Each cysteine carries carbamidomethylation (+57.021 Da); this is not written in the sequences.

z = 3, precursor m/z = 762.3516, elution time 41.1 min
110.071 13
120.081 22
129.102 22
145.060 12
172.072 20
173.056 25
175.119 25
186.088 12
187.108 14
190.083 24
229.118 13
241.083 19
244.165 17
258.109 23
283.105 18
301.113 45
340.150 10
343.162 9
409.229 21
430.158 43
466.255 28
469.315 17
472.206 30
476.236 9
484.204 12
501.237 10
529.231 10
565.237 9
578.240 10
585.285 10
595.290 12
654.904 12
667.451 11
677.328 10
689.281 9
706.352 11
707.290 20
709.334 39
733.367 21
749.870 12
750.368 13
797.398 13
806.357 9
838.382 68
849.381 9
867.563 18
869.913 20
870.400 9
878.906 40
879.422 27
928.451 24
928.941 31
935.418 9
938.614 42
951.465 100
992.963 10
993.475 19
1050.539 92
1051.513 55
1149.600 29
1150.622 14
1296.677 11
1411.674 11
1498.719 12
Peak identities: 175.119 y1; 409.229 y3; 466.255 y4; 595.290 y5; 709.334 y6; 838.382 y7; 951.465 y8; 476.236 y8^2+; 1050.539 y9; 1149.600 y10; 1296.677 y11; 1411.674 y12; 706.352 y12^2+; 1498.719 y13; 749.870 y13^2+; 878.906 y15^2+; 928.451 y16^2+; 992.963 y17^2+; 173.056 b2; 301.113 b3; 430.158 b4; 529.231 b5; 869.913 y15-H2O^2+; 870.400 y15-NH3^2+; 283.105 b3-H2O; 145.060 a2; 186.088 internal GQ; 229.118 internal EV; 258.109 internal QE; 110.071 immonium H; 120.081 immonium F; 750.368 y13^2+ M+1
Rank 1: DGQEVEESDFVVLENEGPHR - confident
Modified residues: none
Intensity explained: 60%
Cleavages seen: 16 of 19
Species: Homo sapiens
Measured neutral mass: 2284.033 Da
Residues whose order the peaks leave open: D1-G2, P18-H19

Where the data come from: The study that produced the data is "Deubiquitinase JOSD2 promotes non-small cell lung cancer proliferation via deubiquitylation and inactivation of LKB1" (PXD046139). The biological source of the sample is Homo sapiens. Experimental condition: material: cell lysate affinity pull-down. Peptides were produced with trypsin as the protease. How were the spectra acquired? On Q Exactive Plus, using HCD.